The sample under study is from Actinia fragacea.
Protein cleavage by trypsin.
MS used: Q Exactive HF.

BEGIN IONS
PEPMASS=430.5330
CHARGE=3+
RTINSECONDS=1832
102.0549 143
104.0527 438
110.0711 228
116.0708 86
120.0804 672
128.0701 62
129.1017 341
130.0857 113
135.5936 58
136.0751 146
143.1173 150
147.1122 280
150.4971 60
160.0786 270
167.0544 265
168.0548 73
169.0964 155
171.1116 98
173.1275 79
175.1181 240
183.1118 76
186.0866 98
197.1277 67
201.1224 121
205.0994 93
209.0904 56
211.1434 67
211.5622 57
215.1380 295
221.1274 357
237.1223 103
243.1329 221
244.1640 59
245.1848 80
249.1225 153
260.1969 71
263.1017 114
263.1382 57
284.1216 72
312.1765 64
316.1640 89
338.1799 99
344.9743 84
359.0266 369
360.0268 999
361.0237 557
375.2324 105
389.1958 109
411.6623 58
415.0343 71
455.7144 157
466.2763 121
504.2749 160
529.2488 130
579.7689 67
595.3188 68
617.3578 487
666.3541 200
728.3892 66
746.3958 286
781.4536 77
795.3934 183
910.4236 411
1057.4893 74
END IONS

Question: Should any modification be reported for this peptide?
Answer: None.

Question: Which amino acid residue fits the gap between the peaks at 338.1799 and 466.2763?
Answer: Observed 128.0964, residue mass 128.0950, matched to lysine (K).

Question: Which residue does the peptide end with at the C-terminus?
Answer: Arginine [R].

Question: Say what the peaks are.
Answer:
| m/z | ion |
|---|---|
| 175.1181 | y1+ |
| 338.1799 | y2+ |
| 466.2763 | y3+ |
| 595.3188 | y4+ |
| 666.3541 | y5+ |
| 795.3934 | y6+ |
| 910.4236 | y7+ |
| 455.7144 | y7++ |
| 1057.4893 | y8+ |
| 529.2488 | y8++ |
| 579.7689 | y9++ |
| 389.1958 | y6-H2O++ |
| 205.0994 | a2+ |
| 102.0549 | Imm-E |
| 104.0527 | Imm-M |
| 120.0804 | Imm-F |
| 136.0751 | Imm-Y |

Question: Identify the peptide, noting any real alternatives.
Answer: MTFDEAEKYR 99%

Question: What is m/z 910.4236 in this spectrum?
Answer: Peak m/z 910.4236 -> y7+: the last 7 residues (DEAEKYR), charge 1+.